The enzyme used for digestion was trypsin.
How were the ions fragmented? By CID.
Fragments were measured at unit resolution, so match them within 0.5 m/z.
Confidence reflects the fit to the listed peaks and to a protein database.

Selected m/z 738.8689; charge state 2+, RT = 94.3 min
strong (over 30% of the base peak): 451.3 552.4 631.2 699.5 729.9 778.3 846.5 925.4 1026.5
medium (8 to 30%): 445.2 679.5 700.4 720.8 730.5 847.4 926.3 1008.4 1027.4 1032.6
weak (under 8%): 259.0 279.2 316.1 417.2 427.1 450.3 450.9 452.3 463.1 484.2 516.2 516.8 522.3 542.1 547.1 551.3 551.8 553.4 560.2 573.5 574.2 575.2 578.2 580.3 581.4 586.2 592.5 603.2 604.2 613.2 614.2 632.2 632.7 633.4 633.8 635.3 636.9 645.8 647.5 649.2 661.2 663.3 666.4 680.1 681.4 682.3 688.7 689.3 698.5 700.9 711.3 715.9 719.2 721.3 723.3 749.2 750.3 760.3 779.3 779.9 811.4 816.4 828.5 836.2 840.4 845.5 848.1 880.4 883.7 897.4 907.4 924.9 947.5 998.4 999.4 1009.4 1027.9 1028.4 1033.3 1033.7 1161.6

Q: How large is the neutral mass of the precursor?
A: It comes to 1475.723 Da, via (m/z − 1.00728) × 2.

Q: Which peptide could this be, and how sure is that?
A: DAEEWFFTK(+304.21), confident

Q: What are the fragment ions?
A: 451.3 = y(1), 552.4 = y(2), 699.5 = y(3), 846.5 = y(4), 1032.6 = y(5), 516.8 = y(5)^2, 1161.6 = y(6), 581.4 = y(6)^2, 316.1 = b(3), 445.2 = b(4), 631.2 = b(5), 778.3 = b(6), 925.4 = b(7), 1026.5 = b(8), 828.5 = y(4)-H2O, 427.1 = b(4)-H2O, 613.2 = b(5)-H2O, 760.3 = b(6)-H2O, 907.4 = b(7)-H2O, 1008.4 = b(8)-H2O, 603.2 = a(5), 750.3 = a(6), 897.4 = a(7), 998.4 = a(8), 729.9 = parent-H2O^2, 452.3 = y(1) M+1, 553.4 = y(2) M+1, 614.2 = b(5)-H2O M+1, 632.2 = b(5) M+1, 700.4 = y(3) M+1, 779.3 = b(6) M+1, 847.4 = y(4) M+1, 926.3 = b(7) M+1, 1009.4 = b(8)-H2O M+1, 1027.4 = b(8) M+1

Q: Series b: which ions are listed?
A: b3, b4, b5, b6, b7 and b8.

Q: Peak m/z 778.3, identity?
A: What appears at m/z 778.3 is b(6), namely the first 6 residues (DAEEWF), charge 1+.

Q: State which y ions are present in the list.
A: y1, y2, y3, y4, y5 and y6.